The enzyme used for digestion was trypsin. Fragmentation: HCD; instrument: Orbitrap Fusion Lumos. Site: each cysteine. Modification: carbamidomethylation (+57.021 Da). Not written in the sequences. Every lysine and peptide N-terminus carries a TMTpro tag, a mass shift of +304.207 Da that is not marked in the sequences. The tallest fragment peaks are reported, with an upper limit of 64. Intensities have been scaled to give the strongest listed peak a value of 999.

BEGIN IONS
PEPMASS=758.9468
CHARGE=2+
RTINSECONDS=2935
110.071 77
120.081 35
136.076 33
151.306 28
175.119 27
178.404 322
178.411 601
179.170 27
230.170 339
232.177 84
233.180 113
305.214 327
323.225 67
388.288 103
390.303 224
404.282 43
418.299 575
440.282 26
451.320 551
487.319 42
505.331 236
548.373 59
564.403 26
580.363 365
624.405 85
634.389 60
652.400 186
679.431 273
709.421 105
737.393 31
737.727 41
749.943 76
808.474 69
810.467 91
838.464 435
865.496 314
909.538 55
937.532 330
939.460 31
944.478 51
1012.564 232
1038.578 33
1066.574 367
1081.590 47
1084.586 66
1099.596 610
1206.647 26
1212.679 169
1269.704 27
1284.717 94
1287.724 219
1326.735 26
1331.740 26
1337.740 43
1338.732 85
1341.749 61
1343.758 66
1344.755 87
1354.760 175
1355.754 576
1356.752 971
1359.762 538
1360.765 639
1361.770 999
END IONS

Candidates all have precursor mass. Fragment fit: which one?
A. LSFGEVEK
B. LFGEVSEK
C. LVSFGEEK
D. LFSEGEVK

(A)
Totals of matched b and y ions: 14 for A, 6 for B, 7 for C and 8 for D.

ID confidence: firm, 99%
Peak assignments:
| m/z | ion |
|---|---|
| 1099.596 | y(7) |
| 418.299 | b(1) |
| 451.320 | y(1) |
| 838.464 | b(5) |
| 1066.574 | b(7) |
| 580.363 | y(2) |
| 937.532 | b(6) |
| 305.214 | cleaved tag |
| 865.496 | y(5) |
| 679.431 | y(3) |
| 505.331 | b(2) |
| 1012.564 | y(6) |
| 390.303 | a(1) |
| 652.400 | b(3) |
| 709.421 | b(4) |
| 810.467 | a(5) |
| 624.405 | a(3) |
| 749.943 | parent-18(2+) |
| 808.474 | y(4) |
| 634.389 | b(3)-18 |
| 909.538 | a(6) |
| 1081.590 | y(7)-18 |
| 487.319 | b(2)-18 |
| 120.081 | imm F |
| 1038.578 | a(7) |